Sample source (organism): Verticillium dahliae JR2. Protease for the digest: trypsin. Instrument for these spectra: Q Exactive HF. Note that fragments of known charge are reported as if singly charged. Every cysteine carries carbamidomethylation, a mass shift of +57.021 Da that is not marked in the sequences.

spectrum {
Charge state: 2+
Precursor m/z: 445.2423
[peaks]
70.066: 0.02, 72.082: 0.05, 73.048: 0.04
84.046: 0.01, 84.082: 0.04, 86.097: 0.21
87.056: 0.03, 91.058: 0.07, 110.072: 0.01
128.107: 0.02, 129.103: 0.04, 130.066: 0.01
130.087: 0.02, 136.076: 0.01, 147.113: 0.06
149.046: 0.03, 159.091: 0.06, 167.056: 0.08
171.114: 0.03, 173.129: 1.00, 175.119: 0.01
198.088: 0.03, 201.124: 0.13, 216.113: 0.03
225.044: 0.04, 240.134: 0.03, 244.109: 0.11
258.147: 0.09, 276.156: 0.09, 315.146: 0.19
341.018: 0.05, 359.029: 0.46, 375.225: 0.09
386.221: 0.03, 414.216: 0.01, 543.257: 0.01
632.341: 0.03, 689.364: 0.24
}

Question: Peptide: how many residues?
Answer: Peptide length = 8 residues.

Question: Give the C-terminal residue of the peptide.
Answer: Lysine, i.e. K.

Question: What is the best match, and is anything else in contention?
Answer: SLGWAVEK
Chance of being right: 0.98

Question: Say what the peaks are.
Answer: 72.082 [Imm-V] | 84.046 [Imm-E-H2O] | 84.082 [Imm-K-NH3] | 86.097 [Imm-L/I] | 129.103 [y1-H2O] | 130.087 [y1-NH3] | 147.113 [y1] | 159.091 [Imm-W] | 171.114 [internal LG] | 173.129 [a2] | 201.124 [b2] | 216.113 [internal GW-CO] | 240.134 [b3-H2O] | 244.109 [internal GW] | 258.147 [b3] | 276.156 [y2] | 315.146 [internal GWA] | 375.225 [y3] | 414.216 [internal GWAV] | 632.341 [y5] | 689.364 [y6]

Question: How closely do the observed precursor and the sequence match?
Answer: By calculation the m/z is 445.2425, which means an error of -0.5 ppm.

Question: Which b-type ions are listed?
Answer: b2 and b3.